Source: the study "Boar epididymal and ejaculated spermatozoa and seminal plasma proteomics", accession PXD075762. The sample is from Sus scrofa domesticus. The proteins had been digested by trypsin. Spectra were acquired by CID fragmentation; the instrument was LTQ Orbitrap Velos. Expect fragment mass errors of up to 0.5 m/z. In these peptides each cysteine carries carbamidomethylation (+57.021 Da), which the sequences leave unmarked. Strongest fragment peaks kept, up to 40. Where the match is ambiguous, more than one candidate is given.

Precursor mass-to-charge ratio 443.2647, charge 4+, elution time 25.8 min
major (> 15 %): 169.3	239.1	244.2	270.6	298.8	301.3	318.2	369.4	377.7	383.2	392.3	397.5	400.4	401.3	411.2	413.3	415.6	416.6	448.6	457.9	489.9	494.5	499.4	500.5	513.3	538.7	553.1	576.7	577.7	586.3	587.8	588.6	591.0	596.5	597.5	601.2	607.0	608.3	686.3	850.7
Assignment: LRNESHLKPVPVVGPK - secure, 99%
Modifications: none
Theoretical neutral mass: 1769.0312 Da
Precursor error: -0.8 ppm
Share of listed intensity explained: 50%
Backbone bonds with an ion: 11 of 15
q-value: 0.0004
Precursor neutral mass: 1769.030 Da
Residues the ladder does not order: L1-E4, P15-K16
Annotated peaks:
y2 +PK 244.2
y3 +G 301.3
y4 +V 400.4
y5 +V 499.4
y6 +P 596.5
y6++ 298.8
y11++ 586.3
b4 513.3
b6++ +SH 369.4
b7 +L 850.7
b8++ +K 489.9
b9++ +P 538.7
b10++ +V 587.8
b10+++ 392.3
b12++ +PV 686.3
y4 isotope 401.3
y6 isotope 597.5